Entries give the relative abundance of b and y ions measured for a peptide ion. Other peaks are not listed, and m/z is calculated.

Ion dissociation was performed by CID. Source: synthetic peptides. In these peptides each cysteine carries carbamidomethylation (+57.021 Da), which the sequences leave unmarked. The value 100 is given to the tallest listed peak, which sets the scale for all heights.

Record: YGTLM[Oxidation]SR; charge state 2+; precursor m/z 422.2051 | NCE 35
221.092 50 b2
262.151 33 y2
312.163 33 y5 2+
322.140 50 b3
409.186 67 y3
522.270 83 y4
623.318 100 y5
680.340 67 y6

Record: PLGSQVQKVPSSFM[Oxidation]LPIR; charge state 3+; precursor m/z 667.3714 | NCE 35
211.144 5 b2
268.166 3 b3
355.198 3 b4
385.256 8 y3
396.725 1 y6 2+
419.743 8 b8 2+
440.241 2 y7 2+
469.277 37 b9 2+
483.256 6 b5
498.340 6 y4
517.803 7 b10 2+
532.284 79 y9 2+
561.319 4 b11 2+
582.325 27 b6
604.835 2 b12 2+
645.375 7 y5
645.866 39 y11 2+
678.370 1 b13 2+
709.895 12 y12 2+
710.383 25 b7
751.887 4 b14 2+
759.429 12 y13 2+
792.444 6 y6
808.429 3 b15 2+
823.458 8 y14 2+
838.478 22 b8
866.974 7 y15 2+
879.476 10 y7
895.485 76 y16 2+
913.498 2 b17 2+
937.547 42 b9
952.027 13 y17 2+
966.508 11 y8
1063.560 100 y9
1162.629 4 y10

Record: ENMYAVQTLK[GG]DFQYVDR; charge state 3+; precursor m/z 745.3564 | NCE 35
244.093 3 b2
290.146 6 y2
340.672 3 y5 2+
375.133 3 b3
389.214 9 y3
414.206 3 y6 2+
471.719 2 y7 2+
538.197 2 b4
552.278 30 y4
592.788 45 y8 2+
609.234 2 b5
646.819 3 b10 2+
649.330 23 y9 2+
680.336 23 y5
699.854 37 y10 2+
704.332 2 b11 2+
708.302 5 b6
763.884 26 y11 2+
813.418 100 y12 2+
827.405 8 y6
836.361 3 b7
841.896 5 b13 2+
848.936 60 y13 2+
923.427 18 b14 2+
930.468 73 y14 2+
942.432 24 y7
972.962 2 b15 2+
995.988 38 y15 2+
1030.475 2 b16 2+
1050.492 2 b9
1053.010 1 y16 2+
1184.569 2 y8

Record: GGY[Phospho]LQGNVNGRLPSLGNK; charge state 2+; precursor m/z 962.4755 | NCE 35
318.177 13 y3
358.080 11 b3
431.261 12 y4
471.164 11 b4
518.293 6 y5
528.301 5 y10 2+
577.836 3 y11 2+
599.223 10 b5
615.346 66 y6
655.306 6 b12 2+
656.244 8 b6
663.368 5 y13 2+
703.832 4 b13 2+
727.397 22 y14 2+
728.430 19 y7
747.348 4 b14 2+
770.287 8 b7
783.939 22 y15 2+
803.891 8 b15 2+
832.401 7 b16 2+
869.355 23 b8
884.531 13 y8
889.423 20 b17 2+
905.454 62 y16 2+
933.965 31 y17 2+
941.553 54 y9
983.398 7 b9
1040.420 7 b10
1055.596 52 y10
1154.664 17 y11
1196.521 33 b11
1268.707 13 y12
1309.605 100 b12
1325.728 39 y13
1406.658 7 b13
1453.787 9 y14
1493.690 5 b14
1566.871 3 y15
1606.774 10 b15
1663.795 9 b16
1777.838 4 b17